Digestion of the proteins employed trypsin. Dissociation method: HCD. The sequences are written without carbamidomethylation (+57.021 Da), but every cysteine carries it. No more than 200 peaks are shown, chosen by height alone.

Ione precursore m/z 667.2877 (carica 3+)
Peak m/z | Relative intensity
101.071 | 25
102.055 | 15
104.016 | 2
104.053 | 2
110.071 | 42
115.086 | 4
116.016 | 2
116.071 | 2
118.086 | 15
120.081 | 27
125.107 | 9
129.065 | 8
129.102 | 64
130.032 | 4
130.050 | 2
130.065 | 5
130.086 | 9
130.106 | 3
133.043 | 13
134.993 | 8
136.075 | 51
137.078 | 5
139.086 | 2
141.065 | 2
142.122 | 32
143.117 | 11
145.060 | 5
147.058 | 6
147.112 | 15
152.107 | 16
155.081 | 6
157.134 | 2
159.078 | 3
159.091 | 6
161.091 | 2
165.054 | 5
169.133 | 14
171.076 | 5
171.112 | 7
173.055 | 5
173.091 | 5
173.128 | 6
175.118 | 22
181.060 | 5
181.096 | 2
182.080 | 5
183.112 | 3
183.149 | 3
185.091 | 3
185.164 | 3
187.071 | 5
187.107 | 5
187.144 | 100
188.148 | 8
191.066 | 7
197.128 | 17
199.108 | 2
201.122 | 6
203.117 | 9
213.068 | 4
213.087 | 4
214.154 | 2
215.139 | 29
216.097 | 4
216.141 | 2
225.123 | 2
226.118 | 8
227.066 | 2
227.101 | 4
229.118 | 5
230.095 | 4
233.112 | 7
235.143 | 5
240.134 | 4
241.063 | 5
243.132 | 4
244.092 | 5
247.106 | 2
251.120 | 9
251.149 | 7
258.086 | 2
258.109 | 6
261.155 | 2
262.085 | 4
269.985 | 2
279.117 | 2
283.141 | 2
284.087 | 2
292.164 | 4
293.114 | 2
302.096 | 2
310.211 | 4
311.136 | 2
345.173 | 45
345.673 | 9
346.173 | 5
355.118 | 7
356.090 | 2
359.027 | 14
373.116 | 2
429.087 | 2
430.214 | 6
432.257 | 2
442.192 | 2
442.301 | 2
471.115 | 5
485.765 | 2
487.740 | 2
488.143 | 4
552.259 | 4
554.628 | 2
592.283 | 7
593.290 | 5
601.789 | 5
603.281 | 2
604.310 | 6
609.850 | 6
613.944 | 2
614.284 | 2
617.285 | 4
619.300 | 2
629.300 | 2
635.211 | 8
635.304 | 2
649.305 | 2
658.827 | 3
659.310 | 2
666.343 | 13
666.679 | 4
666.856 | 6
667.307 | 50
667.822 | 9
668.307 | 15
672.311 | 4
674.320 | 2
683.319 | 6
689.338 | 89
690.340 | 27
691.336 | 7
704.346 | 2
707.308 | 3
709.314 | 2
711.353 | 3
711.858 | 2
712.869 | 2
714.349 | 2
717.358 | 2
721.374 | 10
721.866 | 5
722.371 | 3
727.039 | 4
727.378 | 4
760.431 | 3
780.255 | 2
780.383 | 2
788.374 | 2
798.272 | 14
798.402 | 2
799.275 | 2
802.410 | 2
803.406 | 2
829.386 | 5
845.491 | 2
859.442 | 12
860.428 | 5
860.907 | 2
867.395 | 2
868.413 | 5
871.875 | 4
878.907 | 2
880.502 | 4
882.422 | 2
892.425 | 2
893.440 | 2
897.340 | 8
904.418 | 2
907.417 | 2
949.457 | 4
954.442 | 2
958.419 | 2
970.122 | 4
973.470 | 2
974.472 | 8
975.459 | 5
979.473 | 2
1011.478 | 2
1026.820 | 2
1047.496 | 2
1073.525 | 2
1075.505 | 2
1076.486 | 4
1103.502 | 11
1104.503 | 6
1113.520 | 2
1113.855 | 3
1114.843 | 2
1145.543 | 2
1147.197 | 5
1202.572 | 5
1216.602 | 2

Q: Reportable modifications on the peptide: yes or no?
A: No, nothing to report.

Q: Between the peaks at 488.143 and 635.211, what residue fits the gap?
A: With a residue mass of 147.068, phenylalanine (F) matches the gap of 147.068.

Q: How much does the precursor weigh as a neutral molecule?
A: The neutral mass is 1998.841 Da, from (m/z − 1.00728) × 3.

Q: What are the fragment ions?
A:
102.055	Imm-E
120.081	Imm-F
133.043	a1
136.075	Imm-Y
137.078	Imm-Y+i
175.118	y1
230.095	a2
258.086	b2
284.087	int. EDG-H2O
302.096	int. EDG
345.173	y5^2
345.673	y5^2+i
346.173	y5^2+2i
373.116	b3
432.257	y3
487.740	y8^2
488.143	b4
552.259	y9^2
592.283	y4
593.290	y4+i
601.789	y10^2
613.944	y15^3
614.284	y15^3+i
635.211	b5
672.311	y5-NH3
674.320	y11-H2O^2
683.319	y11^2
689.338	y5
690.340	y5+i
780.255	b6-H2O
798.272	b6
799.275	b6+i
802.410	y6
859.442	y7
871.875	y14^2
897.340	b7
974.472	y8
1103.502	y9
1104.503	y9+i
1202.572	y10

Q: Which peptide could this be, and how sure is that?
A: CPDDFYVEDGIPCKER
Est. probability: 99%
Could also be: nothing close